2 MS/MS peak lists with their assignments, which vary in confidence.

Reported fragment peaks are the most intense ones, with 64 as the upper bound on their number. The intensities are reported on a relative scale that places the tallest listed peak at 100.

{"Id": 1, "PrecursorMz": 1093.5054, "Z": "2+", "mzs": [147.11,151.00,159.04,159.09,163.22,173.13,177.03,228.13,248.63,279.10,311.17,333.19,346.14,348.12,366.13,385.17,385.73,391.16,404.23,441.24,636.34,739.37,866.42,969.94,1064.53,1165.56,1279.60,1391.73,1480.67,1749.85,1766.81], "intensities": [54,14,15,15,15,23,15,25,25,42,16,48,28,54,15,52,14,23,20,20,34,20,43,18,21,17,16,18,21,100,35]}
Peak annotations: nothing assigned
Peptide: unidentified
Precursor neutral mass: 2184.996 Da

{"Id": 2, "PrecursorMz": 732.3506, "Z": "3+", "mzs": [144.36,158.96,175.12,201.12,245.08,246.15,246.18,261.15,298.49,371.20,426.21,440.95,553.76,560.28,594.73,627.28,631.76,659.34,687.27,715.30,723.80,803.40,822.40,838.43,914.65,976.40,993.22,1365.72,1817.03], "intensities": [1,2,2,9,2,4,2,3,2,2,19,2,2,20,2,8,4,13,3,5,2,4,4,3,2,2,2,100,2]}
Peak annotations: nothing assigned
Peptide: unidentified
Precursor neutral mass: 2194.030 Da

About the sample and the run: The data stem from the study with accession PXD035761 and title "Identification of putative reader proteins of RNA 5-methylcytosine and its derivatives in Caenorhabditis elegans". Species: Caenorhabditis elegans. Experimental condition: material: whole worm lysate, RNA bait pulldown; time: gravid adult; medium: NGM plates with E. coli HB101. Digest: trypsin. Note that the instrument was Q Exactive. Charge deconvolution was applied to those fragments whose charge was readable.